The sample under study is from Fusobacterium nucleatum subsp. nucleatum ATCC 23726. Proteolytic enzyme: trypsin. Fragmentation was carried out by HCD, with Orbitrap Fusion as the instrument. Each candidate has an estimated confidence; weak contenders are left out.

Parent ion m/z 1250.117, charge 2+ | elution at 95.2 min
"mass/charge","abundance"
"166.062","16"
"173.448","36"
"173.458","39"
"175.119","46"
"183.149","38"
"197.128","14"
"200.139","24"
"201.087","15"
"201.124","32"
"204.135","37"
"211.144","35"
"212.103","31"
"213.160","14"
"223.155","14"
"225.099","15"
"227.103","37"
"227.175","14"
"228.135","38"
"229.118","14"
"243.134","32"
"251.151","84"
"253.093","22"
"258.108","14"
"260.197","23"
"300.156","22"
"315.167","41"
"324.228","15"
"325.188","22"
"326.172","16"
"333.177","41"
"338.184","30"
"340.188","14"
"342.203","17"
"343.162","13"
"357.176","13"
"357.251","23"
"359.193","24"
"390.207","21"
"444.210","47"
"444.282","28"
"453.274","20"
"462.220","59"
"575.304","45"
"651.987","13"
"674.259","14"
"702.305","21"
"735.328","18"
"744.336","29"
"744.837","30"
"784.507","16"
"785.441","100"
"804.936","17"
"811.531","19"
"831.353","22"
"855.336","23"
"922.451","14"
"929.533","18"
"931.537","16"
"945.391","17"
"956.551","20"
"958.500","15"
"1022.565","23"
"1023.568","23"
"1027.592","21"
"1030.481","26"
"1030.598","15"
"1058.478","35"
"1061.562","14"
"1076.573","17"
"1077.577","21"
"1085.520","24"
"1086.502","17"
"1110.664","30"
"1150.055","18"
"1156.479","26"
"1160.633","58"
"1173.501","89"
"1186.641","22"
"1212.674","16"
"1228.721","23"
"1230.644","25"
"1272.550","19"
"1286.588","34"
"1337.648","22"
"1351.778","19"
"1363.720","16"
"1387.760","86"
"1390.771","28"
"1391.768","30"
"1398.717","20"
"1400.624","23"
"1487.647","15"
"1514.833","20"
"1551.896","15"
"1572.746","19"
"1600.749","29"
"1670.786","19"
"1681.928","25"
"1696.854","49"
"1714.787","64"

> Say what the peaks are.
y2 (204.14), y3 (333.18), y4 (462.22), y5 (575.30), y7 (785.44), b6 (702.31), b7 (831.35), b8 (945.39), b9 (1058.48), b10 (1173.50), b11 (1286.59), b12 (1400.62), b13^2+ (744.34), b14 (1600.75), b15 (1714.79), y3-H2O (315.17), y4-H2O (444.21), b10-NH3 (1156.48), b13-H2O^2+ (735.33), a9 (1030.48), a14 (1572.75), PLI internal (324.23), LNP internal (325.19), IDL internal (342.20), NID internal (343.16), ENI internal (357.18), PLIE internal (453.27), b13^2+ M+1 (744.84)

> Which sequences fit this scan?
RAESEEENIDLNSLNPLIEEGK
ID confidence: very high

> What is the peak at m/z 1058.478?
The ion at m/z 1058.478 is b9, corresponding to the first 9 residues (RAESEEENI), charge 1+.

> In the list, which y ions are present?
y2, y3, y4, y5 and y7.

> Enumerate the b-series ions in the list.
b6, b7, b8, b9, b10, b11, b12, b13, b14 and b15.

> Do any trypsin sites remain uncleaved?
1, after R1.